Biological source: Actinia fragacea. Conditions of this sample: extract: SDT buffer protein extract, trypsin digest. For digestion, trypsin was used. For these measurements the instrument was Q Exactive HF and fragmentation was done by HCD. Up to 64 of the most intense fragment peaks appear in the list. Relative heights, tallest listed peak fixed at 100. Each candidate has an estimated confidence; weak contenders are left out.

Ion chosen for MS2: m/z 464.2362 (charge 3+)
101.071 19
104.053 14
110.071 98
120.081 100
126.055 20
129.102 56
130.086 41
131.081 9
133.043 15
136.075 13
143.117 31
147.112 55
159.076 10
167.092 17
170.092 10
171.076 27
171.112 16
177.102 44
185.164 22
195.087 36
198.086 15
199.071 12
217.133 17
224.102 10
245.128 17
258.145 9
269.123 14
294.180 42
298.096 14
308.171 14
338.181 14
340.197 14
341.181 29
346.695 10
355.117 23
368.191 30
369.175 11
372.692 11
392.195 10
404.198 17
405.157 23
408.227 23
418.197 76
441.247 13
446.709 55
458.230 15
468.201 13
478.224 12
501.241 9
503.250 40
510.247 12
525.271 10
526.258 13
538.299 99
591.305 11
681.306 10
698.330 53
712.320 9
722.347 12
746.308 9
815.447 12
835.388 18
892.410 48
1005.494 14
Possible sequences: {"QSAVIGHC(+57.02)PFFK": 0.99}
PTMs: carbamidomethylation on C8 | Elemental formula: C64H95N17O16S | Observed mass: 1389.687 Da | Stretches of unproven order: Q1-V4
Explained peaks: {"a1": 101.071, "immonium H": 110.071, "immonium F": 120.081, "y1-H2O": 129.102, "y1-NH3": 130.086, "int SA-CO": 131.081, "immonium C(cam)": 133.043, "int AV-CO": 143.117, "y1": 147.112, "int SA": 159.076, "int GH-CO": 167.092, "int AV": 171.112, "int GH": 195.087, "b2-H2O": 198.086, "b2-NH3": 199.071, "int PF-CO": 217.133, "int PF": 245.128, "int SAV": 258.145, "b3-H2O": 269.123, "y2": 294.180, "int HC(+57.02)": 298.096, "int IGH": 308.171, "b7-H2O(2+)": 338.181, "int GHC(+57.02)": 355.117, "b4-H2O": 368.191, "b4-NH3": 369.175, "int PFF": 392.195, "int C(+57.02)PF": 405.157, "y6(2+)": 418.197, "y3": 441.247, "y7(2+)": 446.709, "precursor-H2O(3+)": 458.230, "int IGHC(+57.02)": 468.201, "y8(2+)": 503.250, "y4": 538.299, "y5-NH3": 681.306, "y5": 698.330, "y6": 835.388, "y7": 892.410, "y8": 1005.494}